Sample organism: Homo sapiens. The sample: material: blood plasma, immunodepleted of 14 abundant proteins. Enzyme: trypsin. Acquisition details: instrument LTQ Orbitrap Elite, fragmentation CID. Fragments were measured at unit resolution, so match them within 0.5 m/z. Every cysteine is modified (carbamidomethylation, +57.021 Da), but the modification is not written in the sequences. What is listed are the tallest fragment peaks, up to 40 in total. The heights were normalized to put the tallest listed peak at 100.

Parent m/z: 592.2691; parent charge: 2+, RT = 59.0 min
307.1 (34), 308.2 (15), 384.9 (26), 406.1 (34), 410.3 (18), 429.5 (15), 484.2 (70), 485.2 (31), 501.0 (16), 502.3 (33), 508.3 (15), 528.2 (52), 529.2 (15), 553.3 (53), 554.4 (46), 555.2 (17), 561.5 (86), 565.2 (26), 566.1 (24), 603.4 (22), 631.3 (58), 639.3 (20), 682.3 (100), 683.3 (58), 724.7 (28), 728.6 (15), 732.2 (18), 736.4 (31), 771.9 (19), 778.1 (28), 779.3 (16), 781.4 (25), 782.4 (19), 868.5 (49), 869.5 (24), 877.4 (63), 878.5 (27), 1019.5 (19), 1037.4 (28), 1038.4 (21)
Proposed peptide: [+27.9949]-TGESVEFVCK (highly likely)
Formula: C50H78N12O19S
Share of listed intensity explained: 59%
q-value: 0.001
Protein match: Complement factor H (CFH, P08603)
Measured neutral mass: 1182.524 Da
Residues whose order the peaks leave open: G2-E3
Fragment assignments: 307.1 y2, 406.1 y3, 553.3 y4, 682.3 y5, 781.4 y6, 868.5 y7, 528.2 y9++, 502.3 b5, 631.3 b6, 877.4 b8, 1037.4 b9, 484.2 b5-H2O, 1019.5 b9-H2O, 485.2 b5-H2O isotope, 683.3 y5 isotope, 869.5 y7 isotope, 878.5 b8 isotope, 1038.4 b9 isotope